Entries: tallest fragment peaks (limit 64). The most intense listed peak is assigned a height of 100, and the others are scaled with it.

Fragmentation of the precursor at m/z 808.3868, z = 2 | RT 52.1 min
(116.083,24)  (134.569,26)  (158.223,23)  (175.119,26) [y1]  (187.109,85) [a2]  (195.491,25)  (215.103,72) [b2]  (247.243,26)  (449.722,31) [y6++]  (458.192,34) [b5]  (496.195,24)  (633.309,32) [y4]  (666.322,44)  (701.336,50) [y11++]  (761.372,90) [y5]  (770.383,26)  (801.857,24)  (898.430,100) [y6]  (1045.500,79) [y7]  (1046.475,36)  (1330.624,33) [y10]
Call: DVAGDIFHQQC[Carbamidomethyl]K[Acetyl]R 99%
Modifications: carbamidomethylation on C11 and acetylation on K12; Molecular formula: C68H106N22O22S; Mass error: +1.1 ppm; Matched intensity: 70%; Bond coverage: 8 of 12; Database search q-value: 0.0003; Taxon: Mus musculus; Stretches of unproven order: D1-V2, G4-D5, Q10-K12

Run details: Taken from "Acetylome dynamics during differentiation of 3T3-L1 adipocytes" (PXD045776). organism=Mus musculus. Sample conditions: strain: 3T3-L1; material: differentiating adipocyte cells; extract: acetyl-lysine peptide immunoaffinity enrichment. Peptides were produced with trypsin as the protease. The spectra were recorded on Q Exactive HF.